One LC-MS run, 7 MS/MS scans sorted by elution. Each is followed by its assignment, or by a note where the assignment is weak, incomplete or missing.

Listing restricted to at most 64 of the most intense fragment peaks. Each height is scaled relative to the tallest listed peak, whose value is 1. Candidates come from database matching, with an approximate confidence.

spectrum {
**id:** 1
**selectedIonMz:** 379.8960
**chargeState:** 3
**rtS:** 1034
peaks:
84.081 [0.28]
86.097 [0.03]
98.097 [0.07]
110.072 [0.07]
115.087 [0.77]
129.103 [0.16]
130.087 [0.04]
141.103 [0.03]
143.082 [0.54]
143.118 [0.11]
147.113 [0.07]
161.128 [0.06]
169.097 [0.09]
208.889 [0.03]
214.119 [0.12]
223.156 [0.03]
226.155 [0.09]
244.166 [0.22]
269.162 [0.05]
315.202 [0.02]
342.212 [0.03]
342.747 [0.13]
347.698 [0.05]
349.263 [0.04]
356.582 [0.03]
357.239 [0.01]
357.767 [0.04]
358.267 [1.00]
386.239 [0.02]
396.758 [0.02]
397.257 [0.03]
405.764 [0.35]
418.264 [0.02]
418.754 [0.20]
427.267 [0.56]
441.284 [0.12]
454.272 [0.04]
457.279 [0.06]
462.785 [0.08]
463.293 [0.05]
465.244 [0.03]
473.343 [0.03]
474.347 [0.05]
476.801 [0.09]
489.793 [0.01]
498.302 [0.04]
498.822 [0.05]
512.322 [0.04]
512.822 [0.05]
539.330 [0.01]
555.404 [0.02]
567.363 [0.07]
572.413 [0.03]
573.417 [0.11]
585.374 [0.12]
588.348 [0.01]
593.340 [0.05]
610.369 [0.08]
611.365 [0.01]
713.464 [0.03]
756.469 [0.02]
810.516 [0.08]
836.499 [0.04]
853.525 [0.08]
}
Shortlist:
* AAAPAK[Carbamyl]KAAAPK (0.50)
* AAAAPK[Carbamyl]KAAAPK (0.35)
These differ by one swap of neighbours.
Interpreted peaks, assuming the first: 84.081 is imm(K-NH3) | 115.087 is a2 | 129.103 is y1-H2O | 130.087 is y1-NH3 | 143.082 is b2 | 147.113 is y1 | 214.119 is b3 | 226.155 is y2-H2O | 244.166 is y2 | 315.202 is y3 | 342.212 is internal KAAA | 386.239 is y4 | 454.272 is y9-NH3^2 | 457.279 is y5 | 462.785 is y9^2 | 489.793 is y10-NH3^2 | 498.302 is y10^2 | 539.330 is internal PAK[Carbamyl]KA | 585.374 is y6 | 610.369 is internal PAK[Carbamyl]KAA | 756.469 is y7

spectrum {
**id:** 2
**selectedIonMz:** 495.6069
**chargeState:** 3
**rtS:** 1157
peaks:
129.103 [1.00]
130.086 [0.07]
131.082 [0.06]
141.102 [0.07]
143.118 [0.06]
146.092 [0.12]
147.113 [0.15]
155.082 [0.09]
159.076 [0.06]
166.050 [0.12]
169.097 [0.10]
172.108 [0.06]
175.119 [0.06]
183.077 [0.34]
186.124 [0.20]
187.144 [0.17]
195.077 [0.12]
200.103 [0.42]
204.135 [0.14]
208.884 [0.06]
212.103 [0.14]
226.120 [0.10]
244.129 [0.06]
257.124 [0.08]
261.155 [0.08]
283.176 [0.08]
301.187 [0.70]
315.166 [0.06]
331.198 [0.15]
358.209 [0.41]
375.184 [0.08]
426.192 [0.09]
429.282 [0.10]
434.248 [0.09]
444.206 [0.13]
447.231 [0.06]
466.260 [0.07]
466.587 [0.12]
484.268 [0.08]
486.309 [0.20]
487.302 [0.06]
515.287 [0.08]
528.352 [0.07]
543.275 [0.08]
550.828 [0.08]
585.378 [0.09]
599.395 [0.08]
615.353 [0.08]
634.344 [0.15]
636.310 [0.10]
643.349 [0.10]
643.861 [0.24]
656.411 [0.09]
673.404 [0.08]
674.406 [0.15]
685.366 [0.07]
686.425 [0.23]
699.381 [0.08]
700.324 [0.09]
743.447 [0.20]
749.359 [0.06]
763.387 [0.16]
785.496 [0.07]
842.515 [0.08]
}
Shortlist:
* AQADKE[Carbamidomethyl]VSAVKPGK (0.35)
* AQAD[Carbamidomethyl]KEVSAVKPGK (0.25)
* AQADK[Carbamidomethyl]EVSAVKPGK (0.10)
Same sequence; the site is what is uncertain.
Interpreted peaks, assuming the first: 129.103 is y1-H2O | 130.086 is y1-NH3 | 147.113 is y1 | 172.108 is a2 | 183.077 is b2-NH3 | 186.124 is y2-H2O | 200.103 is b2 | 204.135 is y2 | 283.176 is y3-H2O | 301.187 is y3 | 315.166 is internal ADK | 429.282 is y4 | 444.206 is internal E[Carbamidomethyl]VSA | 528.352 is y5 | 599.395 is y6 | 634.344 is y12-H2O^2 | 643.349 is y12^2 | 686.425 is y7 | 700.324 is b6 | 785.496 is y8

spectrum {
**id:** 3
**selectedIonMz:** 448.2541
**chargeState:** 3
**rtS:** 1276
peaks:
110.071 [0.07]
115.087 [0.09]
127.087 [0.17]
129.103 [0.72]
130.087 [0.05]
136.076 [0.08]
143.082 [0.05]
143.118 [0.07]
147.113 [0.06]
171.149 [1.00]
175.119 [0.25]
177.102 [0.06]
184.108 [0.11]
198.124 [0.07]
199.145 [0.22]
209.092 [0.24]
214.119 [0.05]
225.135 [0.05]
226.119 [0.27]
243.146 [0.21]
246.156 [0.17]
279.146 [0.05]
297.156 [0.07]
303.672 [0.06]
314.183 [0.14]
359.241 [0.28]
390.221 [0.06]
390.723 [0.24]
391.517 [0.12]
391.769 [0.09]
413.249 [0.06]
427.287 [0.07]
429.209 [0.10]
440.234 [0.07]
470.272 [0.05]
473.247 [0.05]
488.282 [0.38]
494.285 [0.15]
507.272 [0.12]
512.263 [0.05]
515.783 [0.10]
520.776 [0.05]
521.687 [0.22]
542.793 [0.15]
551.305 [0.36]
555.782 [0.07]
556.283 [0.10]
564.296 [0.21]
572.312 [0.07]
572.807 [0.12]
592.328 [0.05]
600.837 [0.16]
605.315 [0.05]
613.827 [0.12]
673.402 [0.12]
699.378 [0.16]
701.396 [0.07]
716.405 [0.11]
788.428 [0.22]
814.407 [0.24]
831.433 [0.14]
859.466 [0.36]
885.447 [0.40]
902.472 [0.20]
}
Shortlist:
* VVNKADGK[Carbamyl]EIAR (0.35)
* VVNKADGK[Carbamyl]ELAR (0.35)
* [Carbamyl]-VVNKADGKEIAR (0.20)
Interpreted peaks, assuming the first: 171.149 is a2 | 175.119 is y1 | 199.145 is b2 | 214.119 is internal VN | 243.146 is internal NK | 246.156 is y2 | 314.183 is internal NKA | 359.241 is y3 | 413.249 is internal VNKA | 429.209 is internal NKAD | 470.272 is y4-H2O | 488.282 is y4 | 507.272 is y9-NH3^2 | 515.783 is y9^2 | 564.296 is y10-NH3^2 | 572.807 is y10^2 | 613.827 is y11-NH3^2 | 699.378 is y6-NH3 | 716.405 is y6 | 814.407 is y7-NH3 | 831.433 is y7 | 885.447 is y8-NH3 | 902.472 is y8

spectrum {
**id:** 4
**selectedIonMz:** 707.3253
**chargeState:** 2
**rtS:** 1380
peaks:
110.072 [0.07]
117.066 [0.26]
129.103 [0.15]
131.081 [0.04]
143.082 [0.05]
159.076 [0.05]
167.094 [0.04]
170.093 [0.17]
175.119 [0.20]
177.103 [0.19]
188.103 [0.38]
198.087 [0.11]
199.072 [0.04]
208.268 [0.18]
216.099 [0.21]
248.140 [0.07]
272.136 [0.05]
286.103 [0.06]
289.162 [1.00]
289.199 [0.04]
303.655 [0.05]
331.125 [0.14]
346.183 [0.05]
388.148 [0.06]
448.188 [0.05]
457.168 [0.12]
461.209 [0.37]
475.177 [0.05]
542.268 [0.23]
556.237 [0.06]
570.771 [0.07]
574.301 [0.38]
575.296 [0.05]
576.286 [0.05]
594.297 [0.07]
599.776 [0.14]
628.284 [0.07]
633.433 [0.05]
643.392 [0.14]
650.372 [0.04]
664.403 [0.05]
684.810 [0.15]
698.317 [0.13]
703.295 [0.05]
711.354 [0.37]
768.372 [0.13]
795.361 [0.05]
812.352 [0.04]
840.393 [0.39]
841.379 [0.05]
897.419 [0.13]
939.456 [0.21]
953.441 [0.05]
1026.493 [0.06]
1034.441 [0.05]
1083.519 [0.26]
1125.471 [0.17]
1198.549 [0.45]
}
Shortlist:
* [Carbamidomethyl]-SADGSVEHLGDNR (0.65)
Interpreted peaks: 110.072 is imm(H) | 117.066 is a1 | 175.119 is y1 | 188.103 is a2 | 198.087 is b2-H2O | 216.099 is b2 | 272.136 is y2-NH3 | 289.162 is y2 | 331.125 is b3 | 388.148 is b4 | 457.168 is b5-H2O | 461.209 is y4 | 475.177 is b5 | 542.268 is y10^2 | 556.237 is b6-H2O | 574.301 is y5 | 599.776 is y11^2 | 698.317 is parent-H2O^2 | 703.295 is b7 | 711.354 is y6 | 840.393 is y7 | 939.456 is y8 | 953.441 is b9 | 1026.493 is y9 | 1083.519 is y10 | 1125.471 is b11 | 1198.549 is y11

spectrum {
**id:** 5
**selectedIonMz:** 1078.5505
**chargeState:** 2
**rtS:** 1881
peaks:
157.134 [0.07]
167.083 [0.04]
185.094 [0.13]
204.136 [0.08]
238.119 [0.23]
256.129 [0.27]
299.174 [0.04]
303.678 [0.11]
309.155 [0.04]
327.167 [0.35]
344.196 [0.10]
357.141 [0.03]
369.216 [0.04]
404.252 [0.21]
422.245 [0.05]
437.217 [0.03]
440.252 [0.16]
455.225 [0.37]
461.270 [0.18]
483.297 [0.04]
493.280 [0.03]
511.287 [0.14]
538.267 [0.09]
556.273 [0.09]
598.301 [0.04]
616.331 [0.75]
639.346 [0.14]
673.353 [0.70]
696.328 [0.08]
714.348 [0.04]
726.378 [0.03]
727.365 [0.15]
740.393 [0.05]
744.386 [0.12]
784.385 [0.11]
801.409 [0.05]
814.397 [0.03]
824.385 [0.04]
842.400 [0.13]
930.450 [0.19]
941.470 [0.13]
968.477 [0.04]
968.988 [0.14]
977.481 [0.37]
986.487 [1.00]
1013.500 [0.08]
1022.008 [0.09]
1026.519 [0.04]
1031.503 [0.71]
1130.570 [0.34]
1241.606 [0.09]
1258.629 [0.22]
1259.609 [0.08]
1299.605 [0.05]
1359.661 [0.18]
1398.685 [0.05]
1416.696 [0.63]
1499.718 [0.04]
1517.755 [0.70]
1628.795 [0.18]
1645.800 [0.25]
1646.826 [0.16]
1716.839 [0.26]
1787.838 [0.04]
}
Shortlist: no peptide assigned

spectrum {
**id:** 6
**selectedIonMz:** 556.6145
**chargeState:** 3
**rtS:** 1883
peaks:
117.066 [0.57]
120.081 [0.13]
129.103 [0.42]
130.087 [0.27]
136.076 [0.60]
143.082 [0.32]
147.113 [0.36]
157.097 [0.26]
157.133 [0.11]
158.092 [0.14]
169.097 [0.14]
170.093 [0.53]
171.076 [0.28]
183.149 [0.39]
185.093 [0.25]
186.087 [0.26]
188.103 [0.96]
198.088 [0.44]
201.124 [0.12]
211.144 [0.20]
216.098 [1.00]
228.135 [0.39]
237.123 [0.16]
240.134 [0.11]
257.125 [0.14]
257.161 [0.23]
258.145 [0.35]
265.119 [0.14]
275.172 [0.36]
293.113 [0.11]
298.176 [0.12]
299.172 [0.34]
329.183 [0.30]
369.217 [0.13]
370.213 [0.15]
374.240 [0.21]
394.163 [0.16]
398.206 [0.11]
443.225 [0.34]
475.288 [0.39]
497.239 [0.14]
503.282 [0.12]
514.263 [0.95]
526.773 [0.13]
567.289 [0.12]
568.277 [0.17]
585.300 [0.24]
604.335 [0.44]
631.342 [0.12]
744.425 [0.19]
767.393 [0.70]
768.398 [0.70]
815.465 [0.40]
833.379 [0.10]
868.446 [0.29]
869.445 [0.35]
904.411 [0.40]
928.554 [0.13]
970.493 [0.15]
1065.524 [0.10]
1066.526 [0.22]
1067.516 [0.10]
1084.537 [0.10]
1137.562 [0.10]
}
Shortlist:
* [Carbamidomethyl]-SALNAANTTYETVQK (0.75)
Interpreted peaks: 117.066 is a1 | 129.103 is y1-H2O | 130.087 is y1-NH3 | 136.076 is imm(Y) | 143.082 is internal AA | 147.113 is y1 | 158.092 is internal NA-CO | 186.087 is internal NA | 188.103 is a2 | 198.088 is b2-H2O | 201.124 is internal TV | 216.098 is b2 | 228.135 is internal LN | 237.123 is internal TY-CO | 257.125 is internal NAA | 257.161 is y2-H2O | 258.145 is y2-NH3 | 265.119 is internal TY | 275.172 is y2 | 293.113 is internal YE | 299.172 is internal ALN | 329.183 is b3 | 374.240 is y3 | 394.163 is internal TYE | 443.225 is b4 | 475.288 is y4 | 497.239 is b5-NH3 | 514.263 is b5 | 567.289 is b6-H2O | 568.277 is b6-NH3 | 585.300 is b6 | 604.335 is y5 | 767.393 is y6 | 768.398 is y6 13C | 868.446 is y7 | 1065.524 is y9-H2O

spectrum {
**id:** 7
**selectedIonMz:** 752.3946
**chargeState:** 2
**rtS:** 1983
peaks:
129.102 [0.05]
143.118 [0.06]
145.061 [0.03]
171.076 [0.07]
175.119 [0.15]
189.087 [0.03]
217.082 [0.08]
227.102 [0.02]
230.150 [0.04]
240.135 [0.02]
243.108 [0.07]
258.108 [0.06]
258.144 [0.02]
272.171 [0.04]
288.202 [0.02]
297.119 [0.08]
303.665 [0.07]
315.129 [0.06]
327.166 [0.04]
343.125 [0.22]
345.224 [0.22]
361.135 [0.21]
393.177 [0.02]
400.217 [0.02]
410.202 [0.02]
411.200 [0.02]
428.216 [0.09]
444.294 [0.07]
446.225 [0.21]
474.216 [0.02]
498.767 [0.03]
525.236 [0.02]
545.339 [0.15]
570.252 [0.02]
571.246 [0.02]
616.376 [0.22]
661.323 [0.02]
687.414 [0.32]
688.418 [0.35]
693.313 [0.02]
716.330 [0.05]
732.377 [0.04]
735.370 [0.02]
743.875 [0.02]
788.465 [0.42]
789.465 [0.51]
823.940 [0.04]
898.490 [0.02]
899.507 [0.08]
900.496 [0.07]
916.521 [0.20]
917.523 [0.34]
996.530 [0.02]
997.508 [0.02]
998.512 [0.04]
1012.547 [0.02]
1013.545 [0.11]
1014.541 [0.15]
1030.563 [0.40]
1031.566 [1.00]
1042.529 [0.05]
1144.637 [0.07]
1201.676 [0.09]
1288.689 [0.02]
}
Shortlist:
* TSS[Formyl]GINQTAATVGLR (0.20)
* [Formyl]-TSSGINQTAATVGLR (0.15)
* TS[Formyl]SGINQTAATVGLR (0.05)
Same sequence; the site is what is uncertain.
Interpreted peaks, assuming the first: 171.076 is b2-H2O | 175.119 is y1 | 189.087 is b2 | 240.135 is internal TVG-H2O | 243.108 is internal NQ | 258.144 is internal TVG | 288.202 is y2 | 343.125 is b4-H2O | 345.224 is y3 | 361.135 is b4 | 444.294 is y4 | 446.225 is a5 | 474.216 is b5 | 545.339 is y5 | 570.252 is b6-H2O | 616.376 is y6 | 687.414 is y7 | 743.875 is parent-NH3^2 | 788.465 is y8 | 916.521 is y9 | 1012.547 is y10-H2O | 1013.545 is y10-NH3 | 1030.563 is y10

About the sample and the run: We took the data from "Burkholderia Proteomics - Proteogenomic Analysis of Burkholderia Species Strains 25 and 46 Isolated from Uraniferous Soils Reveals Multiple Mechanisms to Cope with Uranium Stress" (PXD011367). The origin of the sample is Burkholderia sp. H5.7(2011). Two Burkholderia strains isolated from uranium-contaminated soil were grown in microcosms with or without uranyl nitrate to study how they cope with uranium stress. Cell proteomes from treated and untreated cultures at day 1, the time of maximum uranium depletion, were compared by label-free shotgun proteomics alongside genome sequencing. Recorded for this sample: strain: SRS-46; genome: SAMN08567954; material: cells; treatment: uranyl nitrate; dose: 1000 µM uranium; time: 1 day; medium: 4 M medium with 0.04% yeast extract. Proteins were digested with trypsin. The mass spectrometer used for acquisition was Q Exactive.